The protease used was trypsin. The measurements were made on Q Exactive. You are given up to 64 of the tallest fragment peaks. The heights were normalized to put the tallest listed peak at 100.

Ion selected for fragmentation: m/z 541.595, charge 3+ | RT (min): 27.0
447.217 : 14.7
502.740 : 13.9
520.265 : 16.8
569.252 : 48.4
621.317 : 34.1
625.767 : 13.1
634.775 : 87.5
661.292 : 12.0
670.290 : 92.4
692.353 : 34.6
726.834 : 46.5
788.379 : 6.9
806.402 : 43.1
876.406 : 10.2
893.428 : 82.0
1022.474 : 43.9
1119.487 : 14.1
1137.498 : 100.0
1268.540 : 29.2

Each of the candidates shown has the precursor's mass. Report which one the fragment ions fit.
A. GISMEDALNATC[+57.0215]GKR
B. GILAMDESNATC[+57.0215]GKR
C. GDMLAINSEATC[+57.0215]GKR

B, namely GILAMDESNATC[+57.0215]GKR.

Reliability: 0.99
Annotation: y10 = 1137.498; y12++ = 670.290; y11++ = 634.775; y8 = 893.428; y10++ = 569.252; y13++ = 726.834; y9 = 1022.474; y7 = 806.402; y6 = 692.353; y5 = 621.317; y11 = 1268.540; y4 = 520.265; y8++ = 447.217; y10-H2O = 1119.487; y9-H2O++ = 502.740; y11-H2O++ = 625.767; y12-H2O++ = 661.292; y8-NH3 = 876.406; y7-H2O = 788.379